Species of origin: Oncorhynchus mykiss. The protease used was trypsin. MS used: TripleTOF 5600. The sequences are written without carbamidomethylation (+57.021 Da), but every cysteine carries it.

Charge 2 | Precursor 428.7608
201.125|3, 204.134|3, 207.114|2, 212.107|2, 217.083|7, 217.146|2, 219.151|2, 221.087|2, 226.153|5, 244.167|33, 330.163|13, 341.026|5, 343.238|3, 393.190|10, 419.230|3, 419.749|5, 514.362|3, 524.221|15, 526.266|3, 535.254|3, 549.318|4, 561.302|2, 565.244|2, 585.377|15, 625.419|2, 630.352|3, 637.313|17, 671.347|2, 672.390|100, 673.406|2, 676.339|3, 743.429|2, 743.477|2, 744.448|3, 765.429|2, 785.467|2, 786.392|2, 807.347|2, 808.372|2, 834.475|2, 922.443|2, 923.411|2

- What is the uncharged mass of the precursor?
  Subtract 1.00728 from the m/z and multiply the result by 2: 855.507 Da.

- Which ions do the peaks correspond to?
  244.17: y2 +PK; 343.24: y3 +V; 672.39: y6 +SEL; 785.47: y7 +I; 226.15: y2-H2O; 419.75: parent-H2O++; 201.13: internal-IS; 217.08: internal-SE

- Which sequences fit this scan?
  AISELVPK (0.85); or something unlisted (0.15)

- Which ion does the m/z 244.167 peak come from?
  That peak, m/z 244.167, is y2: the last 2 residues (PK), charge 1+.